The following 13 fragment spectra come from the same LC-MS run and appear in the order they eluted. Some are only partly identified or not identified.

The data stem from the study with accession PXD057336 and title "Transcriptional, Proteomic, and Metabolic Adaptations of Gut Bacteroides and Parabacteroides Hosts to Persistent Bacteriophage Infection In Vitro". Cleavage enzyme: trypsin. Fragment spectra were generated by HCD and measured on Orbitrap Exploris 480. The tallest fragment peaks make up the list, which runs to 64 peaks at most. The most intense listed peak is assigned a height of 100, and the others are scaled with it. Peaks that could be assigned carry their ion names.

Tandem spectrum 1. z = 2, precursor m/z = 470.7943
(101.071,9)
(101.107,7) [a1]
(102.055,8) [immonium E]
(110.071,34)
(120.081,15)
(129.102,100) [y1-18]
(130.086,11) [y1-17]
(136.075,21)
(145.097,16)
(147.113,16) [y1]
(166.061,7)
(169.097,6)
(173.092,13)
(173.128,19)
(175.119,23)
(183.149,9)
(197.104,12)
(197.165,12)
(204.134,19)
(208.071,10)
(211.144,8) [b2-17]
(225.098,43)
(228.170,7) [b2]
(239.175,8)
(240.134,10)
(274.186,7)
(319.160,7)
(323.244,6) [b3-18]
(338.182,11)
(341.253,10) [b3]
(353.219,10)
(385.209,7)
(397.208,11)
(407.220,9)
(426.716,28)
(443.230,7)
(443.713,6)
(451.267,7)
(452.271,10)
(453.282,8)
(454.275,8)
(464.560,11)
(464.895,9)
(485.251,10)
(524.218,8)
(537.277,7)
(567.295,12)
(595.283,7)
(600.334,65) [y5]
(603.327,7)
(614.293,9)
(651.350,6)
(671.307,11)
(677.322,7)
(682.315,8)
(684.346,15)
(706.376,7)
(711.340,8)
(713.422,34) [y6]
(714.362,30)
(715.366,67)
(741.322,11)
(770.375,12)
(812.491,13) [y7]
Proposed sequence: KVLLNPEK (60%)
Measured neutral mass: 939.574 Da

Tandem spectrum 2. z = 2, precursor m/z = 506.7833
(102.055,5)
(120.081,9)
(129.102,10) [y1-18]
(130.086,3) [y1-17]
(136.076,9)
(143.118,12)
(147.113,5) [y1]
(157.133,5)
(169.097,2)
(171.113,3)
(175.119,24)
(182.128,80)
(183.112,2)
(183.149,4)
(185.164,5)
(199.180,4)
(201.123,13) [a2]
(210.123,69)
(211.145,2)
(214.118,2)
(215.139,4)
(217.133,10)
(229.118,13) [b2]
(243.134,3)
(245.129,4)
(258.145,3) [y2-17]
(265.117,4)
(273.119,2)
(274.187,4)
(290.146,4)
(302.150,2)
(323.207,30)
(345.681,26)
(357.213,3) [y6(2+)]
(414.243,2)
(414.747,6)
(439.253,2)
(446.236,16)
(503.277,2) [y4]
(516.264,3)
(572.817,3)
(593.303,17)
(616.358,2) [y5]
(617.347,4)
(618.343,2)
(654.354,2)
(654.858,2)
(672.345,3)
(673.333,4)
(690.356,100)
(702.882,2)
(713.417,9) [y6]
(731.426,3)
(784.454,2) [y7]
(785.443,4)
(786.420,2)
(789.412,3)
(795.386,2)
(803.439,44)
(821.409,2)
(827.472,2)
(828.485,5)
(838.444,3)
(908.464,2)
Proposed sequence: DLAPLIDQK (75%)
Measured neutral mass: 1011.552 Da

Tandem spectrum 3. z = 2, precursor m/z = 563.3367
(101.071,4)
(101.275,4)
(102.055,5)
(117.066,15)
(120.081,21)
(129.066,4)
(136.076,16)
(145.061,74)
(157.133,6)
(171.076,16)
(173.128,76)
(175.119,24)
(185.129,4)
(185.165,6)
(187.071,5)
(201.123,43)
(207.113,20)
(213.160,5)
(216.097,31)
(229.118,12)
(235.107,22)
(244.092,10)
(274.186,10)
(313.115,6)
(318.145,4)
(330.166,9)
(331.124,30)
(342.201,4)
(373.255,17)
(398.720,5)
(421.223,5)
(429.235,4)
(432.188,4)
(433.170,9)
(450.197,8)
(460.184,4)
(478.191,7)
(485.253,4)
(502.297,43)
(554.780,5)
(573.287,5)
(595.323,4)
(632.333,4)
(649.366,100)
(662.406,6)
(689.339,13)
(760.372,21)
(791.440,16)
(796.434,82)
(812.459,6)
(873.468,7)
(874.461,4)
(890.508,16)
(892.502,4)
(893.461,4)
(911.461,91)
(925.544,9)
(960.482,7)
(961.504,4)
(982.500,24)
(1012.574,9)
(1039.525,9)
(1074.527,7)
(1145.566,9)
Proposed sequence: unidentified
Measured neutral mass: 1124.659 Da

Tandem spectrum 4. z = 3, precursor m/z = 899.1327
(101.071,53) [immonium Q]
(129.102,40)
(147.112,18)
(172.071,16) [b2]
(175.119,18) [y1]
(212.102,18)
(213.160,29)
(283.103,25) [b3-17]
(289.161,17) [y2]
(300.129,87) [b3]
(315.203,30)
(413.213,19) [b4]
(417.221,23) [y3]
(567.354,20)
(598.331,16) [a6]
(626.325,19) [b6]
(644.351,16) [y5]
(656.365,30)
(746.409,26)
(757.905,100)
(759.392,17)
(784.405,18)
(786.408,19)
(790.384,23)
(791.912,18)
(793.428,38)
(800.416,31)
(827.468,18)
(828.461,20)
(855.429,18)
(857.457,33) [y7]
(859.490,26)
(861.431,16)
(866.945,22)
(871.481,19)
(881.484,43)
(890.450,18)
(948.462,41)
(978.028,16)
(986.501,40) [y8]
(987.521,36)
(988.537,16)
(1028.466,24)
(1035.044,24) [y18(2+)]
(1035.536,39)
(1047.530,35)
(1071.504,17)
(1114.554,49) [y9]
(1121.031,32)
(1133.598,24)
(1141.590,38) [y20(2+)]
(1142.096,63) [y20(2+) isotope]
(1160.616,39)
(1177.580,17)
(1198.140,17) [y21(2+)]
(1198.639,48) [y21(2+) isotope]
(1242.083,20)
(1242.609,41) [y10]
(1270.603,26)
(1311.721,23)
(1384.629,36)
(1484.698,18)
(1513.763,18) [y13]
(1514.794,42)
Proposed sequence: NGQINVDAQKISALQQEVNNLQNR picked at isotope +1 (55%); or NGQINVDAQ[Deamidated]KISALQQEVNNLQNR (30%)
Measured neutral mass: 2694.376 Da (M+1 peak)

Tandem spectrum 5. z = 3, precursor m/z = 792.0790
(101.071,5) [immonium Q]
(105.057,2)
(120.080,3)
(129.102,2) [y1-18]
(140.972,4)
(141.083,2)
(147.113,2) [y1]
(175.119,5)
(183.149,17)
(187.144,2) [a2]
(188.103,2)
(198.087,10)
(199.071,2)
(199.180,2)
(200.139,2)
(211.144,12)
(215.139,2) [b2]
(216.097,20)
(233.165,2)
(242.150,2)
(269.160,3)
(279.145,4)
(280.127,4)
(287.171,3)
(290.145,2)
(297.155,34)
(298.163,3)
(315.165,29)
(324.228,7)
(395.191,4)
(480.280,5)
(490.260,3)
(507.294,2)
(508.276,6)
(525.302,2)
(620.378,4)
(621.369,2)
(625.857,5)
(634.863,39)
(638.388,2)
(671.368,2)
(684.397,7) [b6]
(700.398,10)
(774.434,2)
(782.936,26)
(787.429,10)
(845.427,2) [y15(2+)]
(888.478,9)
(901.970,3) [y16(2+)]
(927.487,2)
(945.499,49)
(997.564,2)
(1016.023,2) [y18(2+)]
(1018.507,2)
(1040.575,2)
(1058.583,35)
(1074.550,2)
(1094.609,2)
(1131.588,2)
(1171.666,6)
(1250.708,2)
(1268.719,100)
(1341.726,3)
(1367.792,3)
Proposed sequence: LTQDILDLAVANNC[Carbamidomethyl]KTLDEVK picked at isotope +1 (45%); or LTQDILDLAVANKC[Carbamidomethyl]NTLDEVK picked at isotope +1 (20%)
Measured neutral mass: 2373.215 Da (M+1 peak)

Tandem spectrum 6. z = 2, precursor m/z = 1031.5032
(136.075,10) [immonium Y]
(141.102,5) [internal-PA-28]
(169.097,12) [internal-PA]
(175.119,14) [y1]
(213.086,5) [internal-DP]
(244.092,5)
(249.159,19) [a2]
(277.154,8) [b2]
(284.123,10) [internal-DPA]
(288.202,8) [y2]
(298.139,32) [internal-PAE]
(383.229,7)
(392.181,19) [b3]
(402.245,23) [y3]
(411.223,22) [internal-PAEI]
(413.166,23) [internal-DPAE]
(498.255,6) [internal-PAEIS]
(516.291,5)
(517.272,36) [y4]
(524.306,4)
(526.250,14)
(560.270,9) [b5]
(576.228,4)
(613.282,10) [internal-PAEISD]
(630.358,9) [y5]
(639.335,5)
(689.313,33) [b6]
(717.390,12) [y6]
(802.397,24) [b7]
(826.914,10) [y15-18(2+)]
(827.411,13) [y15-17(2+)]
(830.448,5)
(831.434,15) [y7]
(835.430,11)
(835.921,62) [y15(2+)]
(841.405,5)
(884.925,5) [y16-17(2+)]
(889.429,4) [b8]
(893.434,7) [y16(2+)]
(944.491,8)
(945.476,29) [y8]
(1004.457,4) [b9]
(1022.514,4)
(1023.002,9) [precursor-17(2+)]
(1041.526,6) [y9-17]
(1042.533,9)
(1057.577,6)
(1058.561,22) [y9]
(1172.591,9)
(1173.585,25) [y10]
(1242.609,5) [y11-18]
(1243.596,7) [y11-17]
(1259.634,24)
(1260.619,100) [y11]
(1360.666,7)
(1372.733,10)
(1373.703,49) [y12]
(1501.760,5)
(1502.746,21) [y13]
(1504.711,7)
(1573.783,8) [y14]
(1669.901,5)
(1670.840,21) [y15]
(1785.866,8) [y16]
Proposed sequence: LYDPAEISDLNNSIN[Deamidated]NLR (95%)
Modified residues: deamidation on N15
Explained intensity: 83%
Measured neutral mass: 2060.992 Da
Order not shown by the fragments: L1-Y2

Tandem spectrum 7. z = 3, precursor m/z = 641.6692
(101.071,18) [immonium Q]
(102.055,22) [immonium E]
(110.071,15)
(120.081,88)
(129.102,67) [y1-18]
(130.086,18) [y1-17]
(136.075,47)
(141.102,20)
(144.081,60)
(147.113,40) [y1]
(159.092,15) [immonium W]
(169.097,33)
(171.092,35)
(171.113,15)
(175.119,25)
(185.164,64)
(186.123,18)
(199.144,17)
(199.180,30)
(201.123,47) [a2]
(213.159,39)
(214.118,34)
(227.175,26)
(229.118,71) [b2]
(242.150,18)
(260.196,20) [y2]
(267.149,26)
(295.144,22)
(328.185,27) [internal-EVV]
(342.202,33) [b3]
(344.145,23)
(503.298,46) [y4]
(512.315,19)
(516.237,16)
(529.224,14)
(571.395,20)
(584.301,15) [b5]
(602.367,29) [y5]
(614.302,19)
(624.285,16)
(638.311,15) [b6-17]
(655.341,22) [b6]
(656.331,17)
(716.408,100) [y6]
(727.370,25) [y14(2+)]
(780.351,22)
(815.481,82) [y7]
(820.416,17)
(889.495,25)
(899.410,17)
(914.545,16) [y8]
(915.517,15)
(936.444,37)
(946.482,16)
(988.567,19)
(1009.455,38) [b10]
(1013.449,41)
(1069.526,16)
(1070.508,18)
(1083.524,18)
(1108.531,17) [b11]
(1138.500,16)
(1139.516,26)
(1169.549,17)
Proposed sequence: VELQNAAN[Ammonia-loss]GEVVNVGWIK (70%)
Measured neutral mass: 1921.986 Da

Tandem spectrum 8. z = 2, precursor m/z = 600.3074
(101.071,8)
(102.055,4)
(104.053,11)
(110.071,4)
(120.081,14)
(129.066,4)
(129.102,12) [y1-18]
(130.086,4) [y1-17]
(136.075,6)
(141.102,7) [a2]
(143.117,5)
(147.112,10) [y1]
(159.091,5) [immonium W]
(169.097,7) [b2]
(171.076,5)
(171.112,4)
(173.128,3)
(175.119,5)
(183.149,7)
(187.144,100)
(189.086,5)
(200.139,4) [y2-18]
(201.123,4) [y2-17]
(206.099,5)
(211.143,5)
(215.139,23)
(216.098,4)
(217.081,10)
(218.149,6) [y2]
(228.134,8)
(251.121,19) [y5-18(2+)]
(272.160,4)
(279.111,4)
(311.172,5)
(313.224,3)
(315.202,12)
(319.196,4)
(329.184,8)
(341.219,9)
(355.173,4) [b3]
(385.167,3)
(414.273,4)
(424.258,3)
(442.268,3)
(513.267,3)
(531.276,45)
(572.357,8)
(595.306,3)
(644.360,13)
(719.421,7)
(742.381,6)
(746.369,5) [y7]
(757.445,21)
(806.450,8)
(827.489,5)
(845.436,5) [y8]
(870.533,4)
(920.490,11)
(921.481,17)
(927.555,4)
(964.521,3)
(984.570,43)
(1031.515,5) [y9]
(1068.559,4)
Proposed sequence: PAWVNLADDAK (75%)
Measured neutral mass: 1198.600 Da

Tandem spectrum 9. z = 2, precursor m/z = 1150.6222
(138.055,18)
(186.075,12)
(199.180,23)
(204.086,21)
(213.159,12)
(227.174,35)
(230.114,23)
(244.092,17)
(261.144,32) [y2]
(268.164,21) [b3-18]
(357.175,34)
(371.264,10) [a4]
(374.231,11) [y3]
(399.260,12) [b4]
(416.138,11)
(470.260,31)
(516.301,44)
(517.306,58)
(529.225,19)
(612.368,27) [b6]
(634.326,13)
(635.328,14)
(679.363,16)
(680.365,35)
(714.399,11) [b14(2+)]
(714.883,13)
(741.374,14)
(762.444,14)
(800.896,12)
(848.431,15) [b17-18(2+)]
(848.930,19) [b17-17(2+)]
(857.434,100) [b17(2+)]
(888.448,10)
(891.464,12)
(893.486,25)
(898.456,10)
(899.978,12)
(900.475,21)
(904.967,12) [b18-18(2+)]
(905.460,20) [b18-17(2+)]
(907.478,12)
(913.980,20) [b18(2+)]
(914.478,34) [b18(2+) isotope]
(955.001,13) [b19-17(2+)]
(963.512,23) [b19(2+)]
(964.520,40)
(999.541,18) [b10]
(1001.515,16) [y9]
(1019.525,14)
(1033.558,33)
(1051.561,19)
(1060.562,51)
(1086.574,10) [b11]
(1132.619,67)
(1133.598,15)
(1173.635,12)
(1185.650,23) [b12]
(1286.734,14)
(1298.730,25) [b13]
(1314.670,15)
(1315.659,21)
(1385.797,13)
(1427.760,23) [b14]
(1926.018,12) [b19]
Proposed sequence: ITAINVSKGDSVLEGNDLVIIE picked at isotope +1 (99%)
Modified residues: none
Explained intensity: 36%
Measured neutral mass: 2299.230 Da (M+1 peak)
Order not shown by the fragments: I1-I4, N5-V6, S7-D10, G15-D17, I21-E22

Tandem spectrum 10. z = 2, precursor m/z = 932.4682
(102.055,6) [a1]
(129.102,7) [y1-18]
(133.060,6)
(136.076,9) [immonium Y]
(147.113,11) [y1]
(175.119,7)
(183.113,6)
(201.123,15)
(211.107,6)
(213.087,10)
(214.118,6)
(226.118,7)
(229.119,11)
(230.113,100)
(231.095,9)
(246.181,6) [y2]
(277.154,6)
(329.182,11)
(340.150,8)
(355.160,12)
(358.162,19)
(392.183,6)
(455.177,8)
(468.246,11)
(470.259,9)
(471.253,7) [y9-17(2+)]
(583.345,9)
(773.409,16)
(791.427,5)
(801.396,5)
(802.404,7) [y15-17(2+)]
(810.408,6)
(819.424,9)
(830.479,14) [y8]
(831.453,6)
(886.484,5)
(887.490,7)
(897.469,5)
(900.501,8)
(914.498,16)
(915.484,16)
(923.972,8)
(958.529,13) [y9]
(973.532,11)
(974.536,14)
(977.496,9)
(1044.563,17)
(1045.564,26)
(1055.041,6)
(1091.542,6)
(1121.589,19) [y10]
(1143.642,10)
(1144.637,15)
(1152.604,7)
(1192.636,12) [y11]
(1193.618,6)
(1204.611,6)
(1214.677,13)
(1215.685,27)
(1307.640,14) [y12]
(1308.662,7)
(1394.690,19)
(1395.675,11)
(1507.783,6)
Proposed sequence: EIELADAYQNTGAQLVK picked at isotope +1 (45%)
Measured neutral mass: 1862.922 Da (M+1 peak)

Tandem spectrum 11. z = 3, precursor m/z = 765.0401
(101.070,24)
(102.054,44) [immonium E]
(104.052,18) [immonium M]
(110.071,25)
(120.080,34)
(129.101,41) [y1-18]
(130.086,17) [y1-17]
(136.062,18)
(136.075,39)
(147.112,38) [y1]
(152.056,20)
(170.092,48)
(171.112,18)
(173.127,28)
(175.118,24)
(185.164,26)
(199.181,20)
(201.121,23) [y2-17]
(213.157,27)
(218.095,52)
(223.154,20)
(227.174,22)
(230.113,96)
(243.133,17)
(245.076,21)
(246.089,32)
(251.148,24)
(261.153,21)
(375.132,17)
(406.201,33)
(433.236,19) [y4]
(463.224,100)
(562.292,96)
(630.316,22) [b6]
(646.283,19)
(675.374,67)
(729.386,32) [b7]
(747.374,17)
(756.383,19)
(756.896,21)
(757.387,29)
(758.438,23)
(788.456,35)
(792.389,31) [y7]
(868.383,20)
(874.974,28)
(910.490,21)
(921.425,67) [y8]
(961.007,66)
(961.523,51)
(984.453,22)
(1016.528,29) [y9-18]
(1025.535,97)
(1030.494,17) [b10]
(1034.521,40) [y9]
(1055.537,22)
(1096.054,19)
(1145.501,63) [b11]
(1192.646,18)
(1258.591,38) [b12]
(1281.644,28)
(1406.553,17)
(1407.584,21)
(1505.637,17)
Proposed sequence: SREGTVVDADDLIEEMVNTAK picked at isotope +1 (90%)
Modified residues: none
Explained intensity: 25%
Protein match: Arginine--tRNA ligase (argS, A0A6N2UXY6)
Protein positions: 406-426
Measured neutral mass: 2292.098 Da (M+1 peak)
Order not shown by the fragments: S1-V6, D8-D10, E15-V17, N18-A20

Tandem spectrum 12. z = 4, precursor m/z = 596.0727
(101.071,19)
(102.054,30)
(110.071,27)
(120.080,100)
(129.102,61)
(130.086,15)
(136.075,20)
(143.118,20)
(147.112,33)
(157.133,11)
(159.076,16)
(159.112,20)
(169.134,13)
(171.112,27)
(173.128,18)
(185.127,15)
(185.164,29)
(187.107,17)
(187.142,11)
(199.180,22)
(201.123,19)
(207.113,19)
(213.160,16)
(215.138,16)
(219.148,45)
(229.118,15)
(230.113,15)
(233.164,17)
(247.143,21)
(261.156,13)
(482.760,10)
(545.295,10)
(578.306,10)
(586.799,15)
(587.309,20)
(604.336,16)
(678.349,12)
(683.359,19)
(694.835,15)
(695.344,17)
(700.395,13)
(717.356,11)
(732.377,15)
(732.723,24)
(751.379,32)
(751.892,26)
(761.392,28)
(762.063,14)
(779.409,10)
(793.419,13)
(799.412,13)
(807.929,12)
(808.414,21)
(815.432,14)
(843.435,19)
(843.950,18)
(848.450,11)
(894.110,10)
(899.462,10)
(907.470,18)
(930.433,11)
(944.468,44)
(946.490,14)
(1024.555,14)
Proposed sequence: no confident match
Measured neutral mass: 2380.262 Da

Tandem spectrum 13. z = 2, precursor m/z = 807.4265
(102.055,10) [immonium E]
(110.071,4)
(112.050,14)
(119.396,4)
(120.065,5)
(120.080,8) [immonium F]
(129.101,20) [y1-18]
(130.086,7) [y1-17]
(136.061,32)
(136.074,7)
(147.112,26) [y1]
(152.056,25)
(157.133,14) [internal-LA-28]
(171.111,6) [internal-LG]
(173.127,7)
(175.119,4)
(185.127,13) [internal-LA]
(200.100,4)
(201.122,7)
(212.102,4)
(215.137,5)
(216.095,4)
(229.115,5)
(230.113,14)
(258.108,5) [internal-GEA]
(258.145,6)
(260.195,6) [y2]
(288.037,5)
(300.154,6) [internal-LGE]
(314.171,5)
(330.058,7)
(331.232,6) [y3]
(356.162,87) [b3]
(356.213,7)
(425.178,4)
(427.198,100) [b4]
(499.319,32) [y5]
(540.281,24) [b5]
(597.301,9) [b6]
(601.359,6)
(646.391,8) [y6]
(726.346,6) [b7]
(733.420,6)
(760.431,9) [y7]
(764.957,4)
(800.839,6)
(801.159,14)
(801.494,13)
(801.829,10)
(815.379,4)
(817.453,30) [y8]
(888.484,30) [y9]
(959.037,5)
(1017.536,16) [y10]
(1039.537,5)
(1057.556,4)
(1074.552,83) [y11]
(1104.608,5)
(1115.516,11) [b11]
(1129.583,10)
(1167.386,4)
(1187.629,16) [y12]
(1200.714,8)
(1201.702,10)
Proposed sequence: C[Pyro-carbamidomethyl]VLALGEAGNFPAAIK (70%)
Measured neutral mass: 1612.838 Da